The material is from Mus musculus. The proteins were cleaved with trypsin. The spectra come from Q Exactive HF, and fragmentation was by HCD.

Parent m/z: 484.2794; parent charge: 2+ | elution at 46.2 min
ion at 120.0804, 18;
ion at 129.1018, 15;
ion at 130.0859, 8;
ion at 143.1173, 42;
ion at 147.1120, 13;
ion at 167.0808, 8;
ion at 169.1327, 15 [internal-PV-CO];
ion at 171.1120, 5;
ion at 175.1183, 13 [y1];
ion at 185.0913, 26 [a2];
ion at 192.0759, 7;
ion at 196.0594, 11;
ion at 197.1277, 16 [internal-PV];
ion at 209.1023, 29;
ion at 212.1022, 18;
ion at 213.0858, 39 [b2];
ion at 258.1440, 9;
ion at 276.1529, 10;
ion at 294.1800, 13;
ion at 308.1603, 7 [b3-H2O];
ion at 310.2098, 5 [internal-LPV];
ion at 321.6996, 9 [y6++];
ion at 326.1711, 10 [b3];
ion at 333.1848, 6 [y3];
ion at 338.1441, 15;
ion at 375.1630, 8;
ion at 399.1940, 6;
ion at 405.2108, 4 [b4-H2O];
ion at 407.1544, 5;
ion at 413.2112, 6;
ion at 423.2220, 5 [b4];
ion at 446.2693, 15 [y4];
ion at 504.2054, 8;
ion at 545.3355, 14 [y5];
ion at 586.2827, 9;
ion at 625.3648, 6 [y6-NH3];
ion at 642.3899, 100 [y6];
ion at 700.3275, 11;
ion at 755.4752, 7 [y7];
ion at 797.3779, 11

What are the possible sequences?
1. DPLPVIASR (prob. 0.99)

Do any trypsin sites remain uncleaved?
Zero.